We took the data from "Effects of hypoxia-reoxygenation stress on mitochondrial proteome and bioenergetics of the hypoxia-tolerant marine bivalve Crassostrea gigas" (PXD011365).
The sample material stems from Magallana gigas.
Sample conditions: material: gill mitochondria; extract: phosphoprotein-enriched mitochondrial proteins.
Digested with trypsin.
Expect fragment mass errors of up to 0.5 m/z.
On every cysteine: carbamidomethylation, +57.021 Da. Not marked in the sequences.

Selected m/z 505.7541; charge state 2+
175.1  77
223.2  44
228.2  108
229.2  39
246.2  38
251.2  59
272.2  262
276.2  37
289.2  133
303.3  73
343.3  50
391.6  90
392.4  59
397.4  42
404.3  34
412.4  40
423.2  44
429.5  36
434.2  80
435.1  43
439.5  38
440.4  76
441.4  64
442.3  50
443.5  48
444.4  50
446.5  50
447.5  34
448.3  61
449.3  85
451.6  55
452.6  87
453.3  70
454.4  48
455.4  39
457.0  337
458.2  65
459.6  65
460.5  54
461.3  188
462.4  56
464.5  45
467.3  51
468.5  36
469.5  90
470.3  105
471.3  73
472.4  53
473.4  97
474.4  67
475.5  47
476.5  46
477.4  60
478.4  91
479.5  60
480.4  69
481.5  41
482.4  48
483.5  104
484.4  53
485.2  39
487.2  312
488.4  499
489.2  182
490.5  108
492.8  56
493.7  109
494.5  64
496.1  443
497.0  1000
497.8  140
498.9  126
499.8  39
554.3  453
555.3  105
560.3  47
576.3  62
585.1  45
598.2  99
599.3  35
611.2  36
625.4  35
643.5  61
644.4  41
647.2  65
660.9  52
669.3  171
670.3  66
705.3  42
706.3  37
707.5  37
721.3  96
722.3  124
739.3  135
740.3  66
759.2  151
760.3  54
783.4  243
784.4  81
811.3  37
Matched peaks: {"y1": 175.1, "b2": 228.2, "y2": 272.2, "y8^2": 449.3, "b4 or y4": 457.0, "prec-H2O^2": 497.0, "y5": 554.3, "y5 iso1": 555.3, "y6": 669.3, "y6 iso1": 670.3, "b7-H2O": 721.3, "b7-NH3": 722.3, "b7": 739.3, "b7 iso1": 740.3, "y7": 783.4, "y7 iso1": 784.4}
Rank 1: LNNDPNAPR
Confidence: 0.99
Chemical formula: C41H67N15O15
Error: -0.5 ppm
Explained intensity: 35%
Cleavages seen: 6 of 8
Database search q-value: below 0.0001
Precursor neutral mass: 1009.494 Da
Order not shown by the fragments: P5-A7